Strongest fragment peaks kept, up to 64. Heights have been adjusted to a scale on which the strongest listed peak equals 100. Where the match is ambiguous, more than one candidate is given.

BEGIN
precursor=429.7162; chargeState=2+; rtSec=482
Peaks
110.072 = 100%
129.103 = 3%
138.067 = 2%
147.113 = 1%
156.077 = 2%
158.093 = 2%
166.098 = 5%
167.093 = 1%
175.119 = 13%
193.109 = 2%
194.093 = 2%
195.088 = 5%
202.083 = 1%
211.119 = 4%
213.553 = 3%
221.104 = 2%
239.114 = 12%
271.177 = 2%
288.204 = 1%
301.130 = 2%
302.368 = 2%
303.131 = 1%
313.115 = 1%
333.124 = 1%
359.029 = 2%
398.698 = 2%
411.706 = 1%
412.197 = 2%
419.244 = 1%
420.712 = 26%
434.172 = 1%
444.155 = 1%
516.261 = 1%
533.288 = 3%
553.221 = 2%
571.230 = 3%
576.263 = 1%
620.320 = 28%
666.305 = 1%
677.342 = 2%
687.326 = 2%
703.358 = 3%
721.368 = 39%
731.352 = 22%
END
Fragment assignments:
y1	175.12
y2	288.20
y3	419.24
y4	533.29
y5	620.32
y6	721.37
b2	239.11
b5	571.23
y1-NH3	158.09
y2-NH3	271.18
y4-NH3	516.26
y6-H2O	703.36
b2-H2O	221.10
b5-H2O	553.22
b6-H2O	666.31
a2	211.12
prec-H2O 2+	420.71
int. SN	202.08
int. TSN	303.13
int. SNM	333.12
int. TSNM	434.17
imm(H)	110.07
Call: HTSNMIR (99%)
Mods: none | Precursor mass error: +0.1 ppm | Explained intensity: 79% | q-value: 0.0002 | Source protein: Outer membrane protein assembly factor BamD (comL, A0A128QRY2) | Residues: 248-254 | Protein's organism: Legionella pneumophila | Neutral mass: 857.418 Da | Stretches of unproven order: none

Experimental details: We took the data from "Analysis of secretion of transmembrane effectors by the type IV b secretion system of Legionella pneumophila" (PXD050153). Biological source: Legionella pneumophila. The proteins underwent trypsin digestion. Spectra were acquired by HCD fragmentation; the instrument was Q Exactive.